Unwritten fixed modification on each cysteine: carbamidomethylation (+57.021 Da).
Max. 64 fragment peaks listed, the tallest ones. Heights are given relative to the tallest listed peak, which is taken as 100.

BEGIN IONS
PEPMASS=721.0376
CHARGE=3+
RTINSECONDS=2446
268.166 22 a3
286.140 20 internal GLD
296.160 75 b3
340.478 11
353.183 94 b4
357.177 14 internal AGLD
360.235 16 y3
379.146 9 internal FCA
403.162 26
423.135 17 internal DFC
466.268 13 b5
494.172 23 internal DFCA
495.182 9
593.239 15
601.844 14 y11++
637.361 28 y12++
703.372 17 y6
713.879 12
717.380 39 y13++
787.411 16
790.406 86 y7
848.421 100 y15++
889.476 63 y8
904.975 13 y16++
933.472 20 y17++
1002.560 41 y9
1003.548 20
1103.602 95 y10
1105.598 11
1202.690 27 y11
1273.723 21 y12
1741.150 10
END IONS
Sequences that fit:
1. [Gln->pyro-Glu]-QLAGLDFCAVTLVSEVDGKR, high
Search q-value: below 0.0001 | Measured neutral mass: 2160.091 Da

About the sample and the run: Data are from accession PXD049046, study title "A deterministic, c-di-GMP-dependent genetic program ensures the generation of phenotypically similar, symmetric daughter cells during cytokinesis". The sample originates from Myxococcus xanthus. Recorded for this sample: material: cells; treatment: biotin 100 µM and cephalexin 35 µg/ml; time: 4 h; medium: 1% CTT liquid medium; extract: streptavidin enrichment of biotinylated proteins, on-bead tryptic digest. The digest was prepared with trypsin. Recorded with HCD fragmentation (instrument: Orbitrap Exploris 480).